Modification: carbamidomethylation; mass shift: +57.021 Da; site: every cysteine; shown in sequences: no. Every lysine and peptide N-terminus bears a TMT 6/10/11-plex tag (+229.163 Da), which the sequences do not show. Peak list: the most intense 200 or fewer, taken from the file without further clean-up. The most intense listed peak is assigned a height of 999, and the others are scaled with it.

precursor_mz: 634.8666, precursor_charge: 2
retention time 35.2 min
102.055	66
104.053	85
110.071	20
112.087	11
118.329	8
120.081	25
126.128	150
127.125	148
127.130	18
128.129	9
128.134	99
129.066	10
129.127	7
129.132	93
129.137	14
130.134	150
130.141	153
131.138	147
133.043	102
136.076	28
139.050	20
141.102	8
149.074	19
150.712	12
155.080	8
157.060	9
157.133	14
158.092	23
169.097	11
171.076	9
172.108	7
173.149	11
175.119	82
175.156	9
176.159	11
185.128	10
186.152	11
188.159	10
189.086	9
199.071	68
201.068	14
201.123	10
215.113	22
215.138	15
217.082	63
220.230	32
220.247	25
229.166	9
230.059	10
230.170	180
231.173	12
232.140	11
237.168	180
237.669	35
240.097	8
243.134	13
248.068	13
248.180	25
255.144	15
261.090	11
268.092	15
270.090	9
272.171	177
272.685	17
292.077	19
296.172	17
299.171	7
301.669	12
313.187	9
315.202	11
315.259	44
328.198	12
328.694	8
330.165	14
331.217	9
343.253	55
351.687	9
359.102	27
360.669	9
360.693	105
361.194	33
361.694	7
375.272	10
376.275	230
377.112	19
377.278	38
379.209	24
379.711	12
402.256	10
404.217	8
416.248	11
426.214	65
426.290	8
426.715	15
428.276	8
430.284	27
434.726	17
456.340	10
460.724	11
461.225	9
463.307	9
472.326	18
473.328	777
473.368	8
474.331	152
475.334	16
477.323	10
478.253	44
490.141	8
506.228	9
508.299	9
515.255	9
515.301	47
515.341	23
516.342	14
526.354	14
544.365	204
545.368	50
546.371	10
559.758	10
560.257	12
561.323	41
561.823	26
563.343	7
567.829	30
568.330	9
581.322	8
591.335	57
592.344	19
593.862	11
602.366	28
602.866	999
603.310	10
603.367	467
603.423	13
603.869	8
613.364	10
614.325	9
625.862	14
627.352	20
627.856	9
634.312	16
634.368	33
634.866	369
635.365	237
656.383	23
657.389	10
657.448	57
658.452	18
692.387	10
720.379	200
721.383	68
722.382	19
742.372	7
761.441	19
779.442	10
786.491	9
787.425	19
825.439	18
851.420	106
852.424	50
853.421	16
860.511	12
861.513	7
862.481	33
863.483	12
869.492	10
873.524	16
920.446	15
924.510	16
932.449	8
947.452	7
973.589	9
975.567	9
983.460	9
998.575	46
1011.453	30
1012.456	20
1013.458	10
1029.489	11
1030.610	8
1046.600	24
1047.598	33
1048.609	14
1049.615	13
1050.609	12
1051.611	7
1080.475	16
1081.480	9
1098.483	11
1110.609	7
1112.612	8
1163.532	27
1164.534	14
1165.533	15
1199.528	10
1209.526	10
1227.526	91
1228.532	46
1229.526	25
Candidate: LM(+15.99)ATYVLGR, 90%
Mods: oxidation on M2; Formula: C54[13C]4H98N13[15N]O15S; Precursor error: +2.0 ppm; Share of listed intensity explained: 44%; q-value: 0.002; Protein match: HEAT repeat domain-containing protein (DQK91_12870, A0A6P1ZFV3); Protein positions: 468-476
Fragment assignments: precursor-64(2+) at 602.87; precursor-64(2+) isotope at 603.37; precursor(2+) at 634.87; precursor(2+) isotope at 635.37; cleaved tag at 230.17; tag reporter at 130.14; tag reporter at 130.13; tag reporter at 126.13; tag reporter at 127.13; tag reporter at 131.14; tag reporter at 128.13; tag reporter at 129.13; immonium M at 104.05; y1 at 175.12; b1 at 343.25; a1 at 315.26; b3 at 561.32; y8-64 at 862.48; immonium Y at 136.08; y1-17 at 158.09; y2-17 at 215.11; y7-18 at 761.44; b5 at 825.44; tag reporter at 127.13; b6 at 924.51; tag reporter at 129.14; precursor-18(2+) at 625.86; b6-64 at 860.51; y8-64 isotope at 863.48; cleaved tag isotope at 231.17; y3-17 at 328.20; y2 at 232.14; immonium R-17 at 112.09; y7 at 779.44; b7-64 at 973.59; tag reporter at 128.13; precursor-64(2+) 2nd isotope at 603.87; b8-64 at 1030.61; b2-64 at 426.29; tag reporter at 129.13; b6-64 isotope at 861.51

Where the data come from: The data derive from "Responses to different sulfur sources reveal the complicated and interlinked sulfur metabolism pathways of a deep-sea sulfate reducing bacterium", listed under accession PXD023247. The origin of the sample is Oceanidesulfovibrio marinus. The sample: run type: fraction series; strain: CS1; material: cells. Enzyme used for proteolysis: trypsin. Instrument used: Q Exactive Plus. Fragmentation used: HCD.